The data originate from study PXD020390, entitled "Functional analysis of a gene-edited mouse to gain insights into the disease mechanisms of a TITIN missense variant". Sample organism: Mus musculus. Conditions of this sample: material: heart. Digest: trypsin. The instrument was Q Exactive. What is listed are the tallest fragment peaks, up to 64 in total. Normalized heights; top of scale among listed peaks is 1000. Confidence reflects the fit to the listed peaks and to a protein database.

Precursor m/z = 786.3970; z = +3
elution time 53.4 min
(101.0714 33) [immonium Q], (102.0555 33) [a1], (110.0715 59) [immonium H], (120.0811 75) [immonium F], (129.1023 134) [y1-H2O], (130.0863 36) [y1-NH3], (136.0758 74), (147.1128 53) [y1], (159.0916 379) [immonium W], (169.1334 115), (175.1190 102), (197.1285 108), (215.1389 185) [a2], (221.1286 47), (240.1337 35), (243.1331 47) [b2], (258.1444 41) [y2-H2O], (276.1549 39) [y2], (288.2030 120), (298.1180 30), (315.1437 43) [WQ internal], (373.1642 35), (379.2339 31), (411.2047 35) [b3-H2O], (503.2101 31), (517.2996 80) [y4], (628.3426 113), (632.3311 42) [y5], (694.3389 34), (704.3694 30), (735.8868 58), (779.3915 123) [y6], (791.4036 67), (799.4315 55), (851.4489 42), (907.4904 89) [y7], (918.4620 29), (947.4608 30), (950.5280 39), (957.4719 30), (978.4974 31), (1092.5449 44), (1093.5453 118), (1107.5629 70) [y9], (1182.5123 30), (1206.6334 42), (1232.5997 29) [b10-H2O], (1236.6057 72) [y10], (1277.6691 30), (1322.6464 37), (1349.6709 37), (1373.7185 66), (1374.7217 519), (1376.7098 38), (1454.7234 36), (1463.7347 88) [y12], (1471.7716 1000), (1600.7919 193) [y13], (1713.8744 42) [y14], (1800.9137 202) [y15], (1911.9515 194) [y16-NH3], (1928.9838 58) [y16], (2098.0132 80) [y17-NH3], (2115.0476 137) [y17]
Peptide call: ELWQSIHNLEAEKFDLQEK
Estimated confidence: almost certain
Mods: none; Chemical formula: C106H161N27O34; Monoisotopic mass: 2356.1699 Da; Explained intensity: 45%; Bonds covered: 14 of 18; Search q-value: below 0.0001; Protein match: Troponin T, cardiac muscle (Tnnt2, P50752); Position in protein: 248-266; Residues whose order the peaks leave open: E1-L2, N8-L9, A11-E12, L16-Q17